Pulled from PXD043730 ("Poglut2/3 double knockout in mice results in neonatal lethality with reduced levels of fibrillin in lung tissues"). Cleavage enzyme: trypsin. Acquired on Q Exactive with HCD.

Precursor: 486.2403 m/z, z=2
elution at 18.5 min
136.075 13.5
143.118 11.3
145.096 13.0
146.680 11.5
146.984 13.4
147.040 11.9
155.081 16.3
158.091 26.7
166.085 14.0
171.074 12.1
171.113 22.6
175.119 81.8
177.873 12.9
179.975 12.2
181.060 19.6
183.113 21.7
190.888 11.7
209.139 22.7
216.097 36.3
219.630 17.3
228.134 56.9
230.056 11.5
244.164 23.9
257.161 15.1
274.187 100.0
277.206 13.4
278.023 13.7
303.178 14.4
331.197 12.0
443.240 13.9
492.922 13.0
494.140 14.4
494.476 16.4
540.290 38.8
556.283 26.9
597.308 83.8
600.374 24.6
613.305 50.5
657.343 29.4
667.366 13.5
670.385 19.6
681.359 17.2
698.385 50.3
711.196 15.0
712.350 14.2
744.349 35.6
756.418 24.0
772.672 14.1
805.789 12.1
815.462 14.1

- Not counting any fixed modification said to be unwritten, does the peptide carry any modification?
  Affirmative: oxidation on M4.

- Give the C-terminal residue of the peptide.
  The residue is arginine (R).

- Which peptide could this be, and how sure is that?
  AGVM[+15.9949]GPPGNR
Probability: 99%
Other possibilities: n/a

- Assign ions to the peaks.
    175.119 y1+ +R
  443.240 y4+ +PGN
  540.290 y5+ +P
  597.308 y6+ +G
  744.349 y7+ +M[+15.9949]
  228.134 b3+ +AGV
  158.091 y1-NH3+

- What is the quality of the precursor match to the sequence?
  The error is +0.6 ppm relative to the theoretical m/z of 486.2400.

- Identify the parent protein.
  Collagen alpha-2(I) chain (Col1a2, Q01149), residues 420 to 429.